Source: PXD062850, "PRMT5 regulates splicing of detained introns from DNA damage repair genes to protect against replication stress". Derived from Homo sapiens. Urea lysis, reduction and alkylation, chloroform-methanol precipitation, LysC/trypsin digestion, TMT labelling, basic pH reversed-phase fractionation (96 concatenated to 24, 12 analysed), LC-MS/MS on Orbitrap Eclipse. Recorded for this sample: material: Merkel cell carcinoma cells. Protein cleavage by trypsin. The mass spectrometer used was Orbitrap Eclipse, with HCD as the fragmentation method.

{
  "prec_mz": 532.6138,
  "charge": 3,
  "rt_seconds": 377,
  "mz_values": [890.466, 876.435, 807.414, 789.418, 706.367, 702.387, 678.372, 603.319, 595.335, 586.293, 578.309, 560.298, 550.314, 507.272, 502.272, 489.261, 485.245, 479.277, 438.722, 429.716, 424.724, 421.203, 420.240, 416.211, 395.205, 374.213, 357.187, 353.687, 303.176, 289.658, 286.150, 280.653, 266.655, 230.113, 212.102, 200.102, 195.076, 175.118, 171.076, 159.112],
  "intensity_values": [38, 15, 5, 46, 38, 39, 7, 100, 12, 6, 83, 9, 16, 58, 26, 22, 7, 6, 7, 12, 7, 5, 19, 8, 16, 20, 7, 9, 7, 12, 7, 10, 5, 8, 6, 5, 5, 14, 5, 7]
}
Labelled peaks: y1 175.118, AQ internal 200.102, QT-H2O internal 212.102, QT internal 230.113, y2-NH3 286.150, y2 303.176, y3-NH3 357.187, y3 374.213, QTSV internal 416.211, b1 420.240, a2 479.277, y4-NH3 485.245, b2-H2O 489.261, y4 502.272, b2 507.272, a3 550.314, b3-H2O 560.298, b3 578.309, y5-NH3 586.293, y5 603.319, a4 678.372, y6 702.387, b4 706.367, y7 789.418, b5 807.414, b6-H2O 876.435, y8 890.466
Best hit: [TMTpro]-DSAQTSVTQAQR
Est. probability: 99%
Elemental formula: C58[13C]7H111N19[15N]2O25; Error: -2.5 ppm; Share of listed intensity explained: 85%; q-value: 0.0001; Neutral mass: 1594.820 Da